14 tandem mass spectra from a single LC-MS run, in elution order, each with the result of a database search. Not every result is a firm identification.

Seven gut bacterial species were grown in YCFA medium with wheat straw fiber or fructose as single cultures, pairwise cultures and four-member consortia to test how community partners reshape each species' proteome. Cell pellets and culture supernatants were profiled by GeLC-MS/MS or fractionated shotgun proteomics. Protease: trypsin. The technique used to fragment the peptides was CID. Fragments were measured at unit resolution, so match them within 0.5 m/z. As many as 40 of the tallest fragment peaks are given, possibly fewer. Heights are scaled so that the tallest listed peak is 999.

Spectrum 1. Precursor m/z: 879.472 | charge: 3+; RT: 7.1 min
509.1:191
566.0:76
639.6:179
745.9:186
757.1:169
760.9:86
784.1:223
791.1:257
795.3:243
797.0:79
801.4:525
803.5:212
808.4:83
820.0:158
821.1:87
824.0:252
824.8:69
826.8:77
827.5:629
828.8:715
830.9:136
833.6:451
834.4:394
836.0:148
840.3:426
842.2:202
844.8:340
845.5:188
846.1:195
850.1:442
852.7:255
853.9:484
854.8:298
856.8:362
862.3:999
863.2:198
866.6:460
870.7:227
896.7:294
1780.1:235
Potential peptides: not identified

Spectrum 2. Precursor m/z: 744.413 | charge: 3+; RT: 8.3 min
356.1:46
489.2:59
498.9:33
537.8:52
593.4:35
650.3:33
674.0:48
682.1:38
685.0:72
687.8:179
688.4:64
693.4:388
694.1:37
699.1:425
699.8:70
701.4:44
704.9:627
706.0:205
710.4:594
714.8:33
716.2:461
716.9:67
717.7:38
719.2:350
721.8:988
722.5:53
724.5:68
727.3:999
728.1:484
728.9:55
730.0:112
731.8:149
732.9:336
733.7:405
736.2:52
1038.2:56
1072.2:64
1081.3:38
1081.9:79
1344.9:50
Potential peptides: unassigned

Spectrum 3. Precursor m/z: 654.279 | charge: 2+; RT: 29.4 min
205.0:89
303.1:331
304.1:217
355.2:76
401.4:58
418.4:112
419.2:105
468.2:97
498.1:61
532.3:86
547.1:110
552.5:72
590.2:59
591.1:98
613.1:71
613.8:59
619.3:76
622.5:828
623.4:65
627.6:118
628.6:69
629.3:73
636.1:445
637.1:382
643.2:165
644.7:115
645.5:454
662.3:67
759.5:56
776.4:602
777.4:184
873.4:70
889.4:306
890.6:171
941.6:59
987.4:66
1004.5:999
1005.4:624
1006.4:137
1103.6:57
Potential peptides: {"M[+15.9949]GVDLDNEDQR": "99%"}
Modified residues: oxidation on M1 | Chemical formula: C50H82N16O23S | Monoisotopic mass: 1306.5459 Da | Share of listed intensity explained: 50%
Matched peaks: 303.1: y2 | 418.4: y3 | 547.1: y4 | 776.4: y6 | 889.4: y7 | 1004.5: y8 | 1103.6: y9 | 552.5: y9^2+ | 205.0: b2 | 532.3: b5 | 643.2: y5-H2O | 629.3: b6-H2O | 873.4: b8-NH3 | 619.3: a6 | 645.5: prec-H2O^2+ | 777.4: y6 M+1 | 890.6: y7 M+1

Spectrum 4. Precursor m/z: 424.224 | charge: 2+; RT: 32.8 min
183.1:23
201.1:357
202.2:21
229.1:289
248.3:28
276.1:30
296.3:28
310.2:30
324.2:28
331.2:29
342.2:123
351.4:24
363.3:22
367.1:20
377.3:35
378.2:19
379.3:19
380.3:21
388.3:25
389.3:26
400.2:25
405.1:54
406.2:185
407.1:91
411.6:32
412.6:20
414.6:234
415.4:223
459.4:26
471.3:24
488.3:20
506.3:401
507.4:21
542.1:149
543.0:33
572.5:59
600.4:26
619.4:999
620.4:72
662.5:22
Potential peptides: {"DLIEETK": "80%"}
Matched peaks: 248.3: y2 | 377.3: y3 | 506.3: y4 | 619.4: y5 | 310.2: y5^2+ | 229.1: b2 | 342.2: b3 | 471.3: b4 | 600.4: b5 | 488.3: y4-H2O | 324.2: b3-H2O | 201.1: a2 | 507.4: y4 M+1 | 620.4: y5 M+1

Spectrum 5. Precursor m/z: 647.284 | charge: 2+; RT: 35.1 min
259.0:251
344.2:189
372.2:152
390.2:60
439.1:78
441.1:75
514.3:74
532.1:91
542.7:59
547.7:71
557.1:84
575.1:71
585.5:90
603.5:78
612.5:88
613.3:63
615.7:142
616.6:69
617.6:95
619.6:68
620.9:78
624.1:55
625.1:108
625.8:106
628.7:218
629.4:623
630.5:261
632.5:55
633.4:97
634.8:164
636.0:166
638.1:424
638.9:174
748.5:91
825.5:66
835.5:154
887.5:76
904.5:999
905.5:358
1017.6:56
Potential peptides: unknown

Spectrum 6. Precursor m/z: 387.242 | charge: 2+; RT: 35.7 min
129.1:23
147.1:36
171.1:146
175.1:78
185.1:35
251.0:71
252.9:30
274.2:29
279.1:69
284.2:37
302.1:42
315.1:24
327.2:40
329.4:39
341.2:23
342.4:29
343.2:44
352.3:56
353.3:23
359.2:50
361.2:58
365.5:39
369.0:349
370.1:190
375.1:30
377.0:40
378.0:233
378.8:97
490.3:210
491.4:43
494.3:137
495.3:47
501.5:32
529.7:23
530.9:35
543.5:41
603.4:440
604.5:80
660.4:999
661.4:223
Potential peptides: {"IGIETIK": "80%"}
Matched peaks: 147.1: y1 | 361.2: y3 | 490.3: y4 | 603.4: y5 | 660.4: y6 | 171.1: b2 | 284.2: b3 | 129.1: y1-H2O | 343.2: y3-H2O | 378.0: prec-H2O^2+ | 491.4: y4 M+1 | 604.5: y5 M+1 | 661.4: y6 M+1

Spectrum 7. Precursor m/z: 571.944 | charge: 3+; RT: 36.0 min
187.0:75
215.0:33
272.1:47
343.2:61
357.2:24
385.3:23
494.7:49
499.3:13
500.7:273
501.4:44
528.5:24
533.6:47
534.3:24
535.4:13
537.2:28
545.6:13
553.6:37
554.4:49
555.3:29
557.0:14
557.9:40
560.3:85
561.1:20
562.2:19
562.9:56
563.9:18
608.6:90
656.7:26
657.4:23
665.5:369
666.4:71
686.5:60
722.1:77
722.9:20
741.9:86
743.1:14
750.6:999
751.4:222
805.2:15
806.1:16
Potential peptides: {"DVGLNTDEHFKDPAR": "95%"}
Modified residues: none | Chemical formula: C73H112N22O26 | Monoisotopic mass: 1712.8118 Da | Share of listed intensity explained: 64%
Matched peaks: 343.2: y3 | 557.9: y9^2+ | 608.6: y10^2+ | 665.5: y11^2+ | 750.6: y13^2+ | 215.0: b2 | 272.1: b3 | 385.3: b4 | 686.5: b12^2+ | 187.0: a2 | 500.7: y8^2+ or y13^3+

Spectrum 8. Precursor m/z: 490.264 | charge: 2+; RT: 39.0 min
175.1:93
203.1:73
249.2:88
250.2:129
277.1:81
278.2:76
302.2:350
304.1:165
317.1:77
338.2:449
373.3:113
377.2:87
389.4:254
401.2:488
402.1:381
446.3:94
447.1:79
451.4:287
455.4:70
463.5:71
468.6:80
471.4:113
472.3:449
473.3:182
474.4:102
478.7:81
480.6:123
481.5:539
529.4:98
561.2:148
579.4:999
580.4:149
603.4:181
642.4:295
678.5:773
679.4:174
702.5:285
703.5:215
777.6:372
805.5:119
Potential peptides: {"SDVLNLYR": "85%"}
Modified residues: none | Chemical formula: C43H70N12O14 | Monoisotopic mass: 978.5134 Da | Share of listed intensity explained: 43%
Matched peaks: 338.2: y2 | 451.4: y3 | 678.5: y5 | 777.6: y6 | 389.4: y6^2+ | 203.1: b2 | 302.2: b3 | 529.4: b5 | 642.4: b6 | 805.5: b7 | 175.1: a2 or y1 | 481.5: prec-H2O^2+ | 679.4: y5 M+1

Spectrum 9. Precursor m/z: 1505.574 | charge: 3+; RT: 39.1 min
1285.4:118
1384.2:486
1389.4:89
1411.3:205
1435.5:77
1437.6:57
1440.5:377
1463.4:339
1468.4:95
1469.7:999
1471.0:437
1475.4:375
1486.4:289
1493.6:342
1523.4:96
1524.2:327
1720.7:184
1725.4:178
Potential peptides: unassigned

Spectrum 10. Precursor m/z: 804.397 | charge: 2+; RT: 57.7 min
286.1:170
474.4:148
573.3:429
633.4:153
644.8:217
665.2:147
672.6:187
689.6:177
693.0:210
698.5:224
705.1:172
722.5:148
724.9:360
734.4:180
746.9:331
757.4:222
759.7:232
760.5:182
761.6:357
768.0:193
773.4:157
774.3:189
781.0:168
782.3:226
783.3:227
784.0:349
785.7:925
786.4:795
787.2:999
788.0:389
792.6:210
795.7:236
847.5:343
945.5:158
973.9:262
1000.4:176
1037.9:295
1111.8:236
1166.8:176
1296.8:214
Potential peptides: {"AAVAEEYIDQIETR": "50%"}
Matched peaks: 761.6: y6 | 1037.9: y8 | 1166.8: y9 | 734.4: b7 | 847.5: b8 | 795.7: prec-H2O^2+

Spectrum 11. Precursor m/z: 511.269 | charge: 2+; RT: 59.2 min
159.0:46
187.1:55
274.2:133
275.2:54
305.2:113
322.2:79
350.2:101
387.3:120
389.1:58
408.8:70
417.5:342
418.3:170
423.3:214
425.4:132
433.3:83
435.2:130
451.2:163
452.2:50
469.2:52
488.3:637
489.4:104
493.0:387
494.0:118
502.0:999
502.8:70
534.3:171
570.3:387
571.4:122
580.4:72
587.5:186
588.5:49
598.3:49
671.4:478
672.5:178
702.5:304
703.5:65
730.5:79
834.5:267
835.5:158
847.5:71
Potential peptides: {"EGSLFEAIR": "40%", "GEYPTVTVR": "10%"}
Matched peaks for the leading candidate: 488.3: y4 | 835.5: y7 | 187.1: b2 | 274.2: b3 | 387.3: b4 | 534.3: b5 | 847.5: b8 | 730.5: y6-H2O | 159.0: a2 | 502.0: prec-H2O^2+ | 489.4: y4 M+1

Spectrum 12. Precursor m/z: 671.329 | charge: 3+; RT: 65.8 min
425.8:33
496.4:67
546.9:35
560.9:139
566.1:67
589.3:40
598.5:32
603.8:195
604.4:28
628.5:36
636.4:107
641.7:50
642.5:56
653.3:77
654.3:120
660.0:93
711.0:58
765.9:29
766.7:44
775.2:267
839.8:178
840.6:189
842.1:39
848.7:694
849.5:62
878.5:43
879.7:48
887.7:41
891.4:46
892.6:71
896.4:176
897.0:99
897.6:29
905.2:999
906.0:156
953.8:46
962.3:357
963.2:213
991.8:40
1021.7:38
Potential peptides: {"FARHEYDIMVGTQM[+15.9949]VAK": "30%"}
Matched peaks: 711.0: b12^2+ | 775.2: b13^2+ | 848.7: b14^2+ | 839.8: b14-NH3^2+ or b14-H2O^2+

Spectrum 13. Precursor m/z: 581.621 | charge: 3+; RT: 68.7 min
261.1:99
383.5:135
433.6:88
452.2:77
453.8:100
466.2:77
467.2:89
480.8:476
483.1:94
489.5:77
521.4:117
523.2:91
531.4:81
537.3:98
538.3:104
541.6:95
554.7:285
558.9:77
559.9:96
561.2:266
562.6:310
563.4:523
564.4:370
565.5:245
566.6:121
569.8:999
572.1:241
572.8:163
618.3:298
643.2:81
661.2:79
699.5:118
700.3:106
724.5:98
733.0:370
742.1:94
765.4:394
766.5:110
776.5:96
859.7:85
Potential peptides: {"FLETGLDTTFDDIQK": "90%"}
Modified residues: none | Chemical formula: C78H119N17O28 | Monoisotopic mass: 1741.8410 Da | Share of listed intensity explained: 38%
Matched peaks: 618.3: y5 | 765.4: y6 | 383.5: y6^2+ | 433.6: y7^2+ | 541.6: y9^2+ | 742.1: y13^2+ | 261.1: b2 | 661.2: b6 | 776.5: b7 | 563.4: b10^2+ | 733.0: y13-H2O^2+ | 480.8: b9-H2O^2+ | 766.5: y6 M+1

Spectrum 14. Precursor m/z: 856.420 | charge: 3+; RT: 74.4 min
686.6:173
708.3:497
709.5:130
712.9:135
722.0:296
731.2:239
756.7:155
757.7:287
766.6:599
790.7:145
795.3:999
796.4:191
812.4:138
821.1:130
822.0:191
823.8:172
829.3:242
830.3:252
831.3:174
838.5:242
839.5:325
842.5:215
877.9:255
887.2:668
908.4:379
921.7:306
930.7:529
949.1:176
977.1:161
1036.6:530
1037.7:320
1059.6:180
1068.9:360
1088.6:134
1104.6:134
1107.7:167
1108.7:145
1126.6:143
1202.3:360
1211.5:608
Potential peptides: {"M[+15.9949]AAGHSLGEFSALTAAGALSFEDGLK": "90%"}
Modified residues: oxidation on M1 | Chemical formula: C112H175N29O38S | Monoisotopic mass: 2566.2374 Da | Share of listed intensity explained: 64%
Matched peaks: 708.3: y6 | 795.3: y7 | 908.4: y8 | 1036.6: y10 | 1107.7: y11 | 1104.6: b11 | 731.2: b15^2+ | 766.6: b16^2+ | 830.3: b18^2+ | 887.2: b19^2+ | 930.7: b20^2+ | 1068.9: b22^2+ | 1211.5: b25^2+ | 722.0: b15-H2O^2+ | 877.9: b19-H2O^2+ | 1059.6: b22-H2O^2+ | 796.4: y7 M+1 | 1037.7: y10 M+1 | 1108.7: y11 M+1